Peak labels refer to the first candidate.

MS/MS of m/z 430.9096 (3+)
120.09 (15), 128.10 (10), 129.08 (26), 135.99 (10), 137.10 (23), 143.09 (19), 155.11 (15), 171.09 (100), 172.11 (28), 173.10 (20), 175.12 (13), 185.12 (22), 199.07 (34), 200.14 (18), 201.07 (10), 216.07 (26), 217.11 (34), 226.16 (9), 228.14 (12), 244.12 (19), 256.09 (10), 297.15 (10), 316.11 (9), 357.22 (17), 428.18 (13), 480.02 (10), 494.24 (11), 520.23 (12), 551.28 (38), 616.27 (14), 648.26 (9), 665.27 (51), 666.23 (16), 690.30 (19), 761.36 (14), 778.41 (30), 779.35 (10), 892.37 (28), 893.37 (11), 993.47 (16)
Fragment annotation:
- 185.12: y1
- 256.09: y2
- 357.22: y3
- 494.24: y4
- 551.28: y5
- 665.27: y6
- 778.41: y7
- 892.37: y8
- 993.47: y9
- 199.07: b2
- 648.26: y6-NH3
- 761.36: y7-NH3
- 171.09: a2
- 666.23: y6 isotope
- 779.35: y7 isotope
- 893.37: y8 isotope
Peptide: VVVTNLNGHTAR[Label:13C(6)15N(4)] (very strong)
Modifications: a heavy SILAC label on R12; Chemical formula: C48[13C]6H93N15[15N]4O17; Monoisotopic mass: 1289.7080 Da; Matched intensity: 51%; Cleavages seen: 10 of 11; Protein's organism: Homo sapiens; Stretches of unproven order: none

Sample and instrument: The sample was prepared from Homo sapiens. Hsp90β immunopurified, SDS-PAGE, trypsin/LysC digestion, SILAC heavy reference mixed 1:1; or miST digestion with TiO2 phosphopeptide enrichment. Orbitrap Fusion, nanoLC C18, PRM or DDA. Instrument of acquisition: Orbitrap Fusion. Low-resolution MS/MS; allow 0.5 m/z on fragment masses.